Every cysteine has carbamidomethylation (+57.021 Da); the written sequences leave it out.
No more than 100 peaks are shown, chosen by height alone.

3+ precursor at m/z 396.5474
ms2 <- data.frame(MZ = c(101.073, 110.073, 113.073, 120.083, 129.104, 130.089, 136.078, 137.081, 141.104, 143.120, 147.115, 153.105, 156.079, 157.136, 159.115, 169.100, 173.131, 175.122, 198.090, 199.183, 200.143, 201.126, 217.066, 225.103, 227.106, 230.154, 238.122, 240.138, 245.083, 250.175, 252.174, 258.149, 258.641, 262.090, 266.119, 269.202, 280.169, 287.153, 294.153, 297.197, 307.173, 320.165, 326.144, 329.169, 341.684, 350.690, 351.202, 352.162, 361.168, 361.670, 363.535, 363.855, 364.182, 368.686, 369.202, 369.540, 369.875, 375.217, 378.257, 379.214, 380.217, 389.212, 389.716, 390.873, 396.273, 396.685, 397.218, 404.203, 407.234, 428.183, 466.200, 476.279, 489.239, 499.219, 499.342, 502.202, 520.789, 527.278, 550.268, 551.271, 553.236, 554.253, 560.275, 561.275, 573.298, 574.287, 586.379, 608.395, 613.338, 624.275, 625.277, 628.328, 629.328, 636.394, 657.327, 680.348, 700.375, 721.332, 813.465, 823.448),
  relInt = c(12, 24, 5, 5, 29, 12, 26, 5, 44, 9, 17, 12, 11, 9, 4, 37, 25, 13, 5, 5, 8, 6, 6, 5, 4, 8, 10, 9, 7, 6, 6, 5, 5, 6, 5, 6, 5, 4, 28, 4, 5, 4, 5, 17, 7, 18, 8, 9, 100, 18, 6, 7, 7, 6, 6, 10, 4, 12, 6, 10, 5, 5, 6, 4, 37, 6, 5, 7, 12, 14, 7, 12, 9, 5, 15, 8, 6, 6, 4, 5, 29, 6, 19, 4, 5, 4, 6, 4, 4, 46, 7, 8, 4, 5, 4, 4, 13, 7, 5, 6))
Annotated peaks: 110.073 imm(H), 129.104 y1-H2O, 130.089 y1-NH3, 147.115 y1, 198.090 b2-CH4SO, 258.149 y2-H2O, 262.090 b2, 307.173 y5++, 341.684 y6-H2O++, 350.690 y6++, 375.217 precursor-CH4SO+++, 390.873 precursor-NH3+++, 407.234 y7++, 476.279 y4, 613.338 y5, 700.375 y6, 813.465 y7
Plausible peptides:
- M(+15.99)NIISHTVEK - firm, 99%
Elemental formula: C50H86N14O17S
Precursor error: +15.8 ppm
Cleavages seen: 6 of 9
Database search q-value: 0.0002
Measured neutral mass: 1186.620 Da
Residues the ladder does not order: M1-N2, T7-E9

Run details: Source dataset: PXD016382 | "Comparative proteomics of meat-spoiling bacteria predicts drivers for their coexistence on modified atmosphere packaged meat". Experimental condition: material: bacterial cells; medium: meat simulation medium; time: exponential growth phase. The proteins had been digested by trypsin. Precursors were fragmented using HCD; instrument: Q Exactive HF-X.